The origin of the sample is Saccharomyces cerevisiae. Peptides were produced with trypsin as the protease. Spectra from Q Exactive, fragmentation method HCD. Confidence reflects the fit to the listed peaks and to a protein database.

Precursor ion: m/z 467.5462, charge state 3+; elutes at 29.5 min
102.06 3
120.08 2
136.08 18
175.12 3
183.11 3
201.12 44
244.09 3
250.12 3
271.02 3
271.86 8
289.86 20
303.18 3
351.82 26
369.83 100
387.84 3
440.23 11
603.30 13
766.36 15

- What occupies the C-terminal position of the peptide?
  That is arginine (R).

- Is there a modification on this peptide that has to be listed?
  No.

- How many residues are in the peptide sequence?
  Its length is 10 residues.

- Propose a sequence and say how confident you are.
  DLENYYYHQR
Confidence: 0.99
Alternative assignments: nothing close

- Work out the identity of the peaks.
  102.06 = Imm-E | 136.08 = Imm-Y | 175.12 = y(1) | 201.12 = a(2) | 303.18 = y(2) | 440.23 = y(3) | 603.30 = y(4) | 766.36 = y(5)

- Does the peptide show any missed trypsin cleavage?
  Count: 0.